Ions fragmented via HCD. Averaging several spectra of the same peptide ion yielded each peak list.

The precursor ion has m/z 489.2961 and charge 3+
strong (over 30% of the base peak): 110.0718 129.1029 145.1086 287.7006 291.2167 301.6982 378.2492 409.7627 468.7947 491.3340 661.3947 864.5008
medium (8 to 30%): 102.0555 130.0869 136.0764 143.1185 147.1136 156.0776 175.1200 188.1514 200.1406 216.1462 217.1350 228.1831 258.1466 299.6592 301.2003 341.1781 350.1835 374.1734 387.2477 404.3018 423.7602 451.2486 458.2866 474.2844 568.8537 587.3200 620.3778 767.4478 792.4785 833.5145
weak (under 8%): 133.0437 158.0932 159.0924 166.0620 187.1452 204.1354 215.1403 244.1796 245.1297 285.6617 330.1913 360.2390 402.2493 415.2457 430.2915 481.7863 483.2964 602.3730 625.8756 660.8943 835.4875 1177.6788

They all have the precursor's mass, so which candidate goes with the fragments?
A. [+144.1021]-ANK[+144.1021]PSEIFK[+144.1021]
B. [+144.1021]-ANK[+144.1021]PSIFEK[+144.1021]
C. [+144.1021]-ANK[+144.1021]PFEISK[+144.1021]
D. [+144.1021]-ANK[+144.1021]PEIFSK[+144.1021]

C. Count the b and y ions that match: 9 for A, 9 for B, 12 for C and 10 for D.

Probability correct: 99%
Fragment annotation: 291.2167 -> y1, 378.2492 -> y2, 491.3340 -> y3, 620.3778 -> y4, 767.4478 -> y5, 864.5008 -> y6, 568.8537 -> y7^2, 625.8756 -> y8^2, 216.1462 -> b1, 330.1913 -> b2, 301.6982 -> b3^2, 423.7602 -> b5^2, 360.2390 -> y2-H2O, 602.3730 -> y4-H2O, 415.2457 -> b5-NH3^2, 188.1514 -> a1, 483.2964 -> parent-H2O^3, 374.1734 -> int PFE, 102.0555 -> immonium E, 145.1086 -> whole tag